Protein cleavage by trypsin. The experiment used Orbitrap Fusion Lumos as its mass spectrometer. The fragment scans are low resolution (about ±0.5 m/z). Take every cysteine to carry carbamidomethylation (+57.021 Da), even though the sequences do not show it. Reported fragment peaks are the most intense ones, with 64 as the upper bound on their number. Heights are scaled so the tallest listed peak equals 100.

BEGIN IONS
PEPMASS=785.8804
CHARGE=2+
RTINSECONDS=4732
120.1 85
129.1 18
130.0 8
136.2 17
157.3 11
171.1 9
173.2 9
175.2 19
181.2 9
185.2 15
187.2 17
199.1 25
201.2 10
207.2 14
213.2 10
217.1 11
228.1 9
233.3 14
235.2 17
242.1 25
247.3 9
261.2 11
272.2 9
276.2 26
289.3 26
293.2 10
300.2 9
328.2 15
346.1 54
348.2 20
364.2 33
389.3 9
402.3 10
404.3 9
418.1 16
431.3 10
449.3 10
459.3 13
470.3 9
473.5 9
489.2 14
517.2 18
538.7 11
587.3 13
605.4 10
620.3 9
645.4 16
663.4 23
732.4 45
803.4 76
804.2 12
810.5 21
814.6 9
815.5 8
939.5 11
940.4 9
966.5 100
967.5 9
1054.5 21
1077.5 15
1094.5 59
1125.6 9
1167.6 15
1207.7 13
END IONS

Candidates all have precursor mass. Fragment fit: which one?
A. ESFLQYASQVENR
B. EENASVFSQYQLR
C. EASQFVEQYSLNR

ESFLQYASQVENR, listed as A. Count of matched b and y ions: 15 for A, 1 for B and 5 for C.

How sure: 0.99
Labelled peaks: imm(F) (120.1), imm(Y) (136.2), y1 (175.2), b2-H2O (199.1), b2 (217.1), b3-H2O (346.1), b3 (364.2), y7^2 (402.3), y3 (418.1), a4 (449.3), y4 (517.2), b5-H2O (587.3), b5 (605.4), y5 (645.4), y6 (732.4), y7 (803.4), y7+i (804.2), y8 (966.5), y8+i (967.5), b9 (1054.5), y9-NH3 (1077.5), y9 (1094.5), y10 (1207.7)